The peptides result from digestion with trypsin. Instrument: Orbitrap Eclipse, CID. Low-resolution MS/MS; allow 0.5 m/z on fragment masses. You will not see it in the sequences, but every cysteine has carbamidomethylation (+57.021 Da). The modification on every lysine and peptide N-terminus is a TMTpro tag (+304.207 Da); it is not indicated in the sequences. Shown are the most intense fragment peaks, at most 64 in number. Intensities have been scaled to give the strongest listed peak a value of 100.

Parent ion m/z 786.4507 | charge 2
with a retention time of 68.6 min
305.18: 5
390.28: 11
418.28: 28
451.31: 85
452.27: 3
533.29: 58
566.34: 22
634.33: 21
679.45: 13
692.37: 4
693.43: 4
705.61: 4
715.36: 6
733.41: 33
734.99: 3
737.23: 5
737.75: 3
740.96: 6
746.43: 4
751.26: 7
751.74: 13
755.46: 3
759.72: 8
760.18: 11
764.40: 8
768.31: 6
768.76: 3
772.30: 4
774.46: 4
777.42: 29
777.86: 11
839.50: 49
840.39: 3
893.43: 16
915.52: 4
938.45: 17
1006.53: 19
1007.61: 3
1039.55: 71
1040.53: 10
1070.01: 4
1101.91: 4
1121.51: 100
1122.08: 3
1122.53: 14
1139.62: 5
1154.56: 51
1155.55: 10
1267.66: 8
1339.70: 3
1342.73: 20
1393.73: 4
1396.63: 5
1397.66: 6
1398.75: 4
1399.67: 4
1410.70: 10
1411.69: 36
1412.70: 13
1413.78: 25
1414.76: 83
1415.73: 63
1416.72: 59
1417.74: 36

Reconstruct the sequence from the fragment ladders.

The precursor ion (m/z 786.4507, charge 2+) has a neutral mass of 1570.887 Da.

From the C-terminus, the y series, with water plus one proton (19.018) as its origin:
y1 451.31: +432.29 = K(+304.21)
y2 566.34: +115.03 = D
y3 679.45: +113.11 = L/I
y4 839.50: +160.05 = C(+57.02)
y5 938.45: +98.95 = V
y6 1039.55: +101.10 = T
y7 1154.56: +115.01 = D
From the last y ion to the intact peptide (MH+): 417.33 = L/I with the terminal +304.21

From a start of one proton (1.007), the b ions read from the N-terminal end:
b1 418.28: +417.27 = L/I with the terminal +304.21
b2 533.29: +115.01 = D
b3 634.33: +101.04 = T
b4 733.41: +99.08 = V
b5 893.43: +160.02 = C(+57.02)
b6 1006.53: +113.10 = L/I
b7 1121.51: +114.98 = D
Subtract the last b ion from the whole peptide (MH+, less water): 432.37 = K(+304.21)

Assigned peptide IDTVCLDK, theoretical mass 1570.889 Da. The mass differences alone cannot distinguish L from I.

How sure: near certain
Assigned peaks: {"b7": 1121.51, "y1": 451.31, "y6": 1039.55, "b2": 533.29, "y7": 1154.56, "y4": 839.50, "b4": 733.41, "precursor-18^2": 777.42, "b1": 418.28, "y2": 566.34, "b3": 634.33, "b6": 1006.53, "y5": 938.45, "b5": 893.43, "y3": 679.45, "a1": 390.28, "y6 iso1": 1040.53, "y7 iso1": 1155.55, "b4-18": 715.36, "y4 iso1": 840.39, "y1 iso1": 452.27, "b6 iso1": 1007.61}